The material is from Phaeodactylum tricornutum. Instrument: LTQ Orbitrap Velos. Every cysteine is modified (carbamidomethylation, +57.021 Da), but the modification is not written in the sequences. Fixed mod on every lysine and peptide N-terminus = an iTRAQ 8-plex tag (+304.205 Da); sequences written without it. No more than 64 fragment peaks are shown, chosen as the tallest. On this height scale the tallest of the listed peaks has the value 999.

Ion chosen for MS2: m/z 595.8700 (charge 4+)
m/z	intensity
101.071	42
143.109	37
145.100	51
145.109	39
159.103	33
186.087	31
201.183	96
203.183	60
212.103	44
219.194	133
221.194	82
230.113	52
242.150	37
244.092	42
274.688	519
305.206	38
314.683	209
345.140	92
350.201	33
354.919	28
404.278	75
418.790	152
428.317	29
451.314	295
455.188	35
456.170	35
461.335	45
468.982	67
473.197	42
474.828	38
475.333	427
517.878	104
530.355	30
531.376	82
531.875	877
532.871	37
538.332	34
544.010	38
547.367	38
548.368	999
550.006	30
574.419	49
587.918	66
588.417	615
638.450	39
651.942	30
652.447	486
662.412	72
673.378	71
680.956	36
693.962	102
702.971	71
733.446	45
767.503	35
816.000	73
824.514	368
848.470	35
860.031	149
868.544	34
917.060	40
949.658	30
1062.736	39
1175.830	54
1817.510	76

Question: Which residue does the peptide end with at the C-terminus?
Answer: K = lysine.

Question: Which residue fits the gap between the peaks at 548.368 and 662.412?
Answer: The match is asparagine (N): gap 114.044, residue mass 114.043.

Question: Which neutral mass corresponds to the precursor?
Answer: 2379.451 Da. Working: subtract the proton mass 1.00728 from the m/z, then multiply by 4.

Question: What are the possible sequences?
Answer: VKLLIQTQDANPK (high)

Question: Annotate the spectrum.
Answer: y2 548.368, b4(2+) 531.875, b5(2+) 588.417, y2(2+) 274.688, b6(2+) 652.447, b3(2+) 475.333, b9(2+) 824.514, y1 451.314, b2(2+) 418.790, b10(2+) 860.031, b7-H2O(2+) 693.962, int. TQD 345.140, b1 404.278, b9-NH3(2+) 816.000, y3 662.412, b7(2+) 702.971, b5 1175.830, int. QT 230.113, y4 733.446, int. NP 212.103, int. QTQD 473.197, imm(Q) 101.071, int. QD 244.092, b11(2+) 917.060, b4 1062.736, whole tag 305.206, int. IQ 242.150, y5 848.470, int. AN 186.087, y2-H2O 530.355, b3 949.658

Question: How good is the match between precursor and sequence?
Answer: The calculated m/z is 595.8727, so the error is -4.6 ppm.

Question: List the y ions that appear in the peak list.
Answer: y1, y2, y3, y4 and y5.

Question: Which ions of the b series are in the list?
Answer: b1, b2, b3, b4, b5, b6, b7, b9, b10 and b11.

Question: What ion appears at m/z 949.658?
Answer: Ion b3 is the peak at m/z 949.658: the first 3 residues (VKL), charge 1+.